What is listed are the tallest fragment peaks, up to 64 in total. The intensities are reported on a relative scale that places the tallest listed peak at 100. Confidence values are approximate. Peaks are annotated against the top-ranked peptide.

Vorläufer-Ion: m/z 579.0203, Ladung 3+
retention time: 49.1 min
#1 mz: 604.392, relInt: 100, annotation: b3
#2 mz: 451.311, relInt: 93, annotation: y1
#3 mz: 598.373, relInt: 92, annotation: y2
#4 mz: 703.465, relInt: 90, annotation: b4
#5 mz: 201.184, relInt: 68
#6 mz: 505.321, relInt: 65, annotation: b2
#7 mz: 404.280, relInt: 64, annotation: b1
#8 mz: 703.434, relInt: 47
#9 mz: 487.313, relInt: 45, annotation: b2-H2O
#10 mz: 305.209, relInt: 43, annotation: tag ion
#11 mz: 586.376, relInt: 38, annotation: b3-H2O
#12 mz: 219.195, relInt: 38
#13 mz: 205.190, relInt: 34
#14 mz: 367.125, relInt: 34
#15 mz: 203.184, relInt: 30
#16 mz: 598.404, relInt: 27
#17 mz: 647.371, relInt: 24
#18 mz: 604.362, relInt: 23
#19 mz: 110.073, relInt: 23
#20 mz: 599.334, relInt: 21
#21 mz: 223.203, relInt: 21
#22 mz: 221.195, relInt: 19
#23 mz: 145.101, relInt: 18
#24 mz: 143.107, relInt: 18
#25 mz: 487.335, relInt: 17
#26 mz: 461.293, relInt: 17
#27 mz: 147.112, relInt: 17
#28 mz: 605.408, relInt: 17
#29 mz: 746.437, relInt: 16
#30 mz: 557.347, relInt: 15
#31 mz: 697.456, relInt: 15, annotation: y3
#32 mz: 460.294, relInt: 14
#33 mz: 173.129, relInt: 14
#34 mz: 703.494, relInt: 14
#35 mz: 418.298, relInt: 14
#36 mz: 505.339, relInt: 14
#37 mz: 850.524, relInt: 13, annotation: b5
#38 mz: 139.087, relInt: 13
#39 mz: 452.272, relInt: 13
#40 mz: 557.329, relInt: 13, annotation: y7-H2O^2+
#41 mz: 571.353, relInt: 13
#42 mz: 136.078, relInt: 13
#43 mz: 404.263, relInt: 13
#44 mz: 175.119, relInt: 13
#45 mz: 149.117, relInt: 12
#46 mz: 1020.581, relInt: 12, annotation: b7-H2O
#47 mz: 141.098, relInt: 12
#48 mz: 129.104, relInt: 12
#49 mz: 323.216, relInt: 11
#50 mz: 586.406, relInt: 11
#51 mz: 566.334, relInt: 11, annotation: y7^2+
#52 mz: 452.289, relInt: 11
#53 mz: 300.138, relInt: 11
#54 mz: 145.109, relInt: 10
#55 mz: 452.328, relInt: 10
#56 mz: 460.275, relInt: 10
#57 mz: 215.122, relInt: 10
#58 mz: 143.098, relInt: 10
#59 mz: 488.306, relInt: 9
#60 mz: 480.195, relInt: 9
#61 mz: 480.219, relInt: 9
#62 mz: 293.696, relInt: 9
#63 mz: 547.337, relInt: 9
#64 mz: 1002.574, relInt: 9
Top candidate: (+304.21)-VTVVFSTVFK(+304.21)
Probability correct: 0.99
PTMs: an iTRAQ 8-plex tag on the N-terminus and an iTRAQ 8-plex tag on K10
Chemical formula: C69[13C]14H135N17[15N]2O20
Calculated monoisotopic mass: 1734.0541 Da
Mass error: -8.7 ppm
Share of listed intensity explained: 44%
Bond coverage: 8 of 9
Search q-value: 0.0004
Organism: Felis catus
Order not fixed by the main ion series: S6-T7

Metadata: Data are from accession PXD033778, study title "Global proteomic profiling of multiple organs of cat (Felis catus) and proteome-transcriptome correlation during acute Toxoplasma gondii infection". Source species: Felis catus. Sample conditions: time: 7 days post-infection. The digestion used trypsin. Instrument | TripleTOF 5600.